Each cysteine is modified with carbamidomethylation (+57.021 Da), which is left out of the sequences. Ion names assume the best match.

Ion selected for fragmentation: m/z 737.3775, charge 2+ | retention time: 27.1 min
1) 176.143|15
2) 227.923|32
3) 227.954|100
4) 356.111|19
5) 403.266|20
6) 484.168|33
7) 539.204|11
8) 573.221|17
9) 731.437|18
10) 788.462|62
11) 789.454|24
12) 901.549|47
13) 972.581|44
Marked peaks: 403.266 is y3 +QKK, 731.437 is y6 +SQL, 788.462 is y7 +G, 901.549 is y8 +L, 972.581 is y9 +A, 573.221 is b5, 356.111 is b3-H2O, 484.168 is b4-H2O
Suggested sequence: EDEQALGSQLQKK
Estimated confidence: high, 90%
Elemental formula: C61H104N18O24; Monoisotopic mass: 1472.7471 Da; Mass error: -4.5 ppm; Cleavages seen: 5 of 12; Precursor neutral mass: 1472.740 Da

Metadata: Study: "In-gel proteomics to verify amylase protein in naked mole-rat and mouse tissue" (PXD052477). The study covers Mus musculus and Heterocephalus glaber. Experimental condition: extract: in-gel tryptic digest. Proteolysis: trypsin. The fragmentation method was HCD, and the measurements were made on Orbitrap Exploris 480.